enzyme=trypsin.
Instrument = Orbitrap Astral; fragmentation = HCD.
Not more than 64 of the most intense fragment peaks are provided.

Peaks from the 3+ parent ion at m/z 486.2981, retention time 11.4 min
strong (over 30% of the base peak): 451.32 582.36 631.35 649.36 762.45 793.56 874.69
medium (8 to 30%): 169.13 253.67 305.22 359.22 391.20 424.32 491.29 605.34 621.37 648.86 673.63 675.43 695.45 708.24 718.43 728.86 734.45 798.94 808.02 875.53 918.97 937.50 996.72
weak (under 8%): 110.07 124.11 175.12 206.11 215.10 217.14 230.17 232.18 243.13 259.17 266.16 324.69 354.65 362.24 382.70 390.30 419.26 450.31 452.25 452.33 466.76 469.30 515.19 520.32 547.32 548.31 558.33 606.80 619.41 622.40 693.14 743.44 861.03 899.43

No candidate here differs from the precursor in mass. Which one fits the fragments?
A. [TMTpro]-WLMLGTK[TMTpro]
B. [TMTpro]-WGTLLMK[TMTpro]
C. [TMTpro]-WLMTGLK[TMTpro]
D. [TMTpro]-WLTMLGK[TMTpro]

B, sequence [TMTpro]-WGTLLMK[TMTpro].

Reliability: 98%
Ion assignments: 451.32 -> y1 | 582.36 -> y2 | 695.45 -> y3 | 491.29 -> b1 | 548.31 -> b2 | 649.36 -> b3 | 762.45 -> b4 | 875.53 -> b5 | 631.35 -> b3-H2O | 520.32 -> a2 | 621.37 -> a3 | 734.45 -> a4 | 305.22 -> whole tag